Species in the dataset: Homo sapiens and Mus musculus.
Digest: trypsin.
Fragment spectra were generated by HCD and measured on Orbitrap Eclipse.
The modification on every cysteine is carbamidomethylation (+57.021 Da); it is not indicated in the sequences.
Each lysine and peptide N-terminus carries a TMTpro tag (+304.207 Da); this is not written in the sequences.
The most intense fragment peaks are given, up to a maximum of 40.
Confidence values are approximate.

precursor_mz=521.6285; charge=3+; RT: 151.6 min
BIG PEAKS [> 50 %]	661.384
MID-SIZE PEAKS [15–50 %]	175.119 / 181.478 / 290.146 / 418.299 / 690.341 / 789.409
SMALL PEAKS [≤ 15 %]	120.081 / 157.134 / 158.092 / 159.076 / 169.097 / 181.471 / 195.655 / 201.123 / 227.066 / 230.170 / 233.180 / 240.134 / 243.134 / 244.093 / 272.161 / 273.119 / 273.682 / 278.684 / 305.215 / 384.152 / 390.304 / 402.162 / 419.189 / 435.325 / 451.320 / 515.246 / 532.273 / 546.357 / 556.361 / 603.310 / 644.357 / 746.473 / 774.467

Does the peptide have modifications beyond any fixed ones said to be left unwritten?
Nope.

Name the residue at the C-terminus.
It is arginine (R).

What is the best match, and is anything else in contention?
LQDIVSALEDR (prob. 99%)

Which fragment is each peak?
y1 175.119, y2 290.146, y3 419.189, y4 532.273, y5 603.310, y6 690.341, y7 789.409, b1 418.299, b2 546.357, b3 661.384, b4 774.467, y1-17 158.092, y2-17 273.119, y3-17 402.162, y4-17 515.246, b3-17 644.357, a1 390.304, a4 746.473, internal SA 159.076, internal LE 243.134, internal QD 244.093, internal SAL 272.161, intact tag 305.215